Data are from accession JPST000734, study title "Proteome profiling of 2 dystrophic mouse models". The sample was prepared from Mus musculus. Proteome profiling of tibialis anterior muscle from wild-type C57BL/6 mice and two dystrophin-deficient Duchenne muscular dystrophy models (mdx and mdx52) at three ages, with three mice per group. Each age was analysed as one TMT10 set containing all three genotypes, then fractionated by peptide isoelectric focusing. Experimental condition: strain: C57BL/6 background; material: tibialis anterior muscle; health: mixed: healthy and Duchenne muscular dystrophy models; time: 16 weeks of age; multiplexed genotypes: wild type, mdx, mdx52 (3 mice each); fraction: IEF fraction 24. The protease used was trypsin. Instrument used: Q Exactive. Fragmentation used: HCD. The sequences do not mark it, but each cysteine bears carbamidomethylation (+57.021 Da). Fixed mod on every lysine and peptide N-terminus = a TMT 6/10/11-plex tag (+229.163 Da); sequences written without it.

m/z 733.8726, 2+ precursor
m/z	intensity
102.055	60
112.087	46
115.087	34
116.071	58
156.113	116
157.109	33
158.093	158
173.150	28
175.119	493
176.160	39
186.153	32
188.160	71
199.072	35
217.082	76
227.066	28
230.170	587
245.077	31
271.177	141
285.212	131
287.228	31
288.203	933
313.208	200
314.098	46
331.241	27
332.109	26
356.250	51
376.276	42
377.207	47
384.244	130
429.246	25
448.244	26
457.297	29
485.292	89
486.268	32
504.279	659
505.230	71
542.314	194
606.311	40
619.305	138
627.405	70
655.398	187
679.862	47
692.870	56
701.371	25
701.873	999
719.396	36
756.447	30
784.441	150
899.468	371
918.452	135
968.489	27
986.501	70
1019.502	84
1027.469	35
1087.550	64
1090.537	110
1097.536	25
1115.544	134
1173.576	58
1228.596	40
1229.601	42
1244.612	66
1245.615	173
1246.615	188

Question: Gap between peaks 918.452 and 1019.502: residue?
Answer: Gap 101.050: threonine (T), residue mass 101.048.

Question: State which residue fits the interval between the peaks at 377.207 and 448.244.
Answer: It works out to 71.037, which fits alanine (A) (residue mass 71.037).

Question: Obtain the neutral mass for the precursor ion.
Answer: Neutral mass: 1465.731 Da; formula: (m/z − 1.00728) × 2.

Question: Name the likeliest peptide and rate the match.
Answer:
- M[Oxidation]ATGIEDSELR	99%

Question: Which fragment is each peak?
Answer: {"175.119": "y1", "288.203": "y2", "504.279": "y4", "619.305": "y5", "918.452": "y8", "1019.502": "y9", "1090.537": "y10", "377.207": "b1", "448.244": "b2", "606.311": "b4", "719.396": "b5", "157.109": "y1-H2O", "158.093": "y1-NH3", "271.177": "y2-NH3", "486.268": "y4-H2O", "384.244": "b2-CH4SO", "485.292": "b3-CH4SO", "542.314": "b4-CH4SO", "655.398": "b5-CH4SO", "784.441": "b6-CH4SO", "899.468": "b7-CH4SO", "986.501": "b8-CH4SO", "1115.544": "b9-CH4SO", "701.873": "prec-CH4SO++", "314.098": "internal EDS-H2O", "332.109": "internal EDS", "102.055": "Imm-E", "112.087": "Imm-R-NH3", "230.170": "cleaved tag"}

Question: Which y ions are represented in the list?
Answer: y1, y2, y4, y5, y8, y9 and y10.

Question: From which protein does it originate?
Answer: Cullin-4A (Cul4a, Q3TCH7), residues 615 to 625.

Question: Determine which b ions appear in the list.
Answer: b1, b2, b4 and b5.

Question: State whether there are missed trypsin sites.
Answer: There are none.